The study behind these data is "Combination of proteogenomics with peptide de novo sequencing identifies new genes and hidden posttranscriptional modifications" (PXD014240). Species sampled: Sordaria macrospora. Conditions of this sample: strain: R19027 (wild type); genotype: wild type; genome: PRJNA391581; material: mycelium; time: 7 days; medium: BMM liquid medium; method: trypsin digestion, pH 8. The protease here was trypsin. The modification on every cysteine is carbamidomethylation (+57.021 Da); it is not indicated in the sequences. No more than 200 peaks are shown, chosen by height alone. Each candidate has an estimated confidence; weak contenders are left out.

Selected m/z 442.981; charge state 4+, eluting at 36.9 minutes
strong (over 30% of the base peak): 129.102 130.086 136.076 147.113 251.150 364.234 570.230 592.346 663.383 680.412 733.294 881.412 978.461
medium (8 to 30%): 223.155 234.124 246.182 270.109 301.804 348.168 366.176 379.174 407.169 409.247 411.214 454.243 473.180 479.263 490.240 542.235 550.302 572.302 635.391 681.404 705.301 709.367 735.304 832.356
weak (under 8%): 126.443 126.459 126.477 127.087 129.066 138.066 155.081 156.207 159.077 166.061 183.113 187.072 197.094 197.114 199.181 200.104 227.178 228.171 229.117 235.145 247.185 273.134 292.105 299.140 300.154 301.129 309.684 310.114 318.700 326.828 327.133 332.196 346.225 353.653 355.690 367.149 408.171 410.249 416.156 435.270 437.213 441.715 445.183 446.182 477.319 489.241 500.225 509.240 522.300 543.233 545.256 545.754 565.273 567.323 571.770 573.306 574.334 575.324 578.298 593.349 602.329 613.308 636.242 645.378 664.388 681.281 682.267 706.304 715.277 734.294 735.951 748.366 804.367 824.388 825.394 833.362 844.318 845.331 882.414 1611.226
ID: LLHLDAQPGDHYYVK
ID confidence: 99%
Mods: none | Monoisotopic mass: 1767.8944 Da | Intensity explained: 71% | Bond coverage: 13 of 14 | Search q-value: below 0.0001 | Precursor neutral mass: 1767.895 Da
Annotation:
int(PG-CO) 127.09
y1-H2O 129.10
y1-NH3 130.09
imm(Y) 136.08
y1 147.11
int(PG) 155.08
int(DA-CO) 159.08
int(DA) 187.07
a2 199.18
int(AQ) 200.10
int(LH-CO) 223.16
b2 227.18
y2-H2O 228.17
int(LD) 229.12
y2 246.18
y2 iso1 247.19
int(LH) 251.15
int(PGD) 270.11
int(HY-CO) 273.13
int(YY-CO) 299.14
int(LDA) 300.15
int(HY) 301.13
int(GDH) 310.11
y8 3+ 326.83
int(YY) 327.13
b6 2+ 332.20
b3-H2O 346.23
b3 364.23
int(HLD) 366.18
int(PGDH) 407.17
int(PGDH) iso1 408.17
y3 409.25
y3 iso1 410.25
int(DHY) 416.16
int(HLDA) 437.21
int(GDHY) 473.18
b4 477.32
int(LHLD) 479.26
y9-NH3 2+ 545.26
int(PGDHY) 570.23
y4 572.30
y4 iso1 573.31
b5-H2O 574.33
b5 592.35
b5 iso1 593.35
a6 635.39
b6-H2O 645.38
b6 663.38
b6 iso1 664.39
y5 709.37
int(PGDHYY) 733.29
int(PGDHYY) iso1 734.29
y6 824.39
y6 iso1 825.39
y7 881.41
y7 iso1 882.41
y8 978.46
Probable co-eluting peptide: HAYGALLLEQGR [z=3] - y4 489.24, b5 500.23, y5 602.33, b6 613.31